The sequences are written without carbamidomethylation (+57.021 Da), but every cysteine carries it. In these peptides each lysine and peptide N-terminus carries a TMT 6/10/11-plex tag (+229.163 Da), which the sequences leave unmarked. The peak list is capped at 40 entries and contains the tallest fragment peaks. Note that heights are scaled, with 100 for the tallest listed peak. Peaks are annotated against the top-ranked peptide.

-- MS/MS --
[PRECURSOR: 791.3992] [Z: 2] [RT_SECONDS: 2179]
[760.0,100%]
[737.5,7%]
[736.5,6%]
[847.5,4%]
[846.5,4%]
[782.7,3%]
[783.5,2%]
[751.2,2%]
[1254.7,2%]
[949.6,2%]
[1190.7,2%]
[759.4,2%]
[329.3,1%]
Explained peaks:
y7: 736.5
b1 +V: 329.3
b6: 846.5
p-H2O++: 782.7
Rank 1: VSM(+15.99)APDGNGGLYR
Certainty: tentative

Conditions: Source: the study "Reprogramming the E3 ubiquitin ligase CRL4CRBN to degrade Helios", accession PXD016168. The sample was obtained from Homo sapiens. Experimental condition: run type: fraction series; strain: Jurkat; material: cells; health: T-cell acute lymphoblastic leukemia cell line; time: 4 hours; tmt channels: vehicle (DMSO) x3, ALV1 1 µM, ALV2 1 µM; fraction: 12. The protease here was trypsin. Instrument used: Orbitrap Fusion Lumos. Fragmentation used: CID. Fragment tolerance: 0.5 m/z.